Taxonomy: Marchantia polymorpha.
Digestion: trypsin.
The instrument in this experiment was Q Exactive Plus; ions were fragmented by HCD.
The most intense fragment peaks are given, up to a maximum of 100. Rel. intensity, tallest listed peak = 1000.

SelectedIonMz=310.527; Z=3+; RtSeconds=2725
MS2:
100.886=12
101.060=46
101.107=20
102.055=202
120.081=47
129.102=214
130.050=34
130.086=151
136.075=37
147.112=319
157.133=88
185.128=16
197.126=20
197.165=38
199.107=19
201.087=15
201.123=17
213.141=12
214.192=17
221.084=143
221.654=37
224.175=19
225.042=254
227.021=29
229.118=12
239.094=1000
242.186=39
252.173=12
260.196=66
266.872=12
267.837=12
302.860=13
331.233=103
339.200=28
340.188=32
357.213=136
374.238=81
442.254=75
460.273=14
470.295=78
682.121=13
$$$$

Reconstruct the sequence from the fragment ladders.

Precursor (3+) at m/z 310.527: neutral mass 928.559 Da.

Starting from water plus a proton (19.018), the y series reads from the C-terminus:
y1 147.112: +128.094 = K
y2 260.196: +113.084 = L/I
y3 331.233: +71.037 = A
y4 460.273: +129.040 = E
The whole peptide (MH+) lies 469.29 above the last y ion, matching unidentified residues

We read the b series from the N-terminus, starting from a proton (1.007):
b2 242.186: +241.179 = a gap that could be K + L/I
b3 357.213: +115.027 = D
b4 470.295: +113.082 = L/I

So far the sequence reads [241.179]DLEALK, with masses in place of the unread parts. Leu and Ile weigh the same, so both are written L.

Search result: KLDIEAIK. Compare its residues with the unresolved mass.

KL weighs 241.179, for the gap of 241.179.
Total: 928.559 Da calculated, 928.559 Da from the precursor.

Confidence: very strong
Matched peaks: y1 = 147.112 | y1-H2O = 129.102 | imm. E = 102.055 | y1-NH3 = 130.086 | b3 = 357.213 | y3 = 331.233 | b4 = 470.295 | y2 = 260.196 | b2 = 242.186 | b3-NH3 = 340.188 | b3-H2O = 339.200 | a1 = 101.107 | b2-H2O = 224.175 | a2 = 214.192 | y4 = 460.273